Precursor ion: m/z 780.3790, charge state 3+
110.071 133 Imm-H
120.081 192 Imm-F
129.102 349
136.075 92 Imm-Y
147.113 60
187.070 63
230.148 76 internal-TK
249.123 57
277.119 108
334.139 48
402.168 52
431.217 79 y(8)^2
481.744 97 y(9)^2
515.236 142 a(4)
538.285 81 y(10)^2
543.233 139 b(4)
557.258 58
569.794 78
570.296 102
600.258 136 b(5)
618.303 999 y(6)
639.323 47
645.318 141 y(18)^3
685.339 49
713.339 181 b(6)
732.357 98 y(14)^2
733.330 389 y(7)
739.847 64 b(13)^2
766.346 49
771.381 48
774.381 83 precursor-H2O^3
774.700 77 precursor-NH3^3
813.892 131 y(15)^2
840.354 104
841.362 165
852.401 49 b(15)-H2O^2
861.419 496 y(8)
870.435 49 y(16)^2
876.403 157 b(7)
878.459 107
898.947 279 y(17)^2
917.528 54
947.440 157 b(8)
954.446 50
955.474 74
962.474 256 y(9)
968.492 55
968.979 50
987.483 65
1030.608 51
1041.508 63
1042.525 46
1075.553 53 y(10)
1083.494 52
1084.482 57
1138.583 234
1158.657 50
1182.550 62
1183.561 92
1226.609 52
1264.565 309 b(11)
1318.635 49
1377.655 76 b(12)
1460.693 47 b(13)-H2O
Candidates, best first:
1. [Gln->pyro-Glu]-QFFHGLYATTDITKDPMSAGR - secure, 99%
Mods: cyclisation to pyroglutamate on the N-terminus | Precursor mass error: +4.3 ppm | Matched intensity: 66% | Bonds covered: 11 of 20 | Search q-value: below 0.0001 | Source protein: 3-methyl-2-oxobutanoate dehydrogenase (2-methylpropanoyl-transferring) (Celly_2779, F0RB19) | Protein's organism: Cellulophaga lytica | Neutral mass: 2338.115 Da | Residues whose order the peaks leave open: Q1-F3, T9-D11, P16-R21

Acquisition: The study's record names Cellulophaga lytica and Pseudosulfitobacter pseudonitzschiae. The sample: material: cells from agar colonies; medium: RMAR agar (1.2% agar). For digestion, trypsin was used. Precursors were fragmented using HCD; instrument: Orbitrap Exploris 480.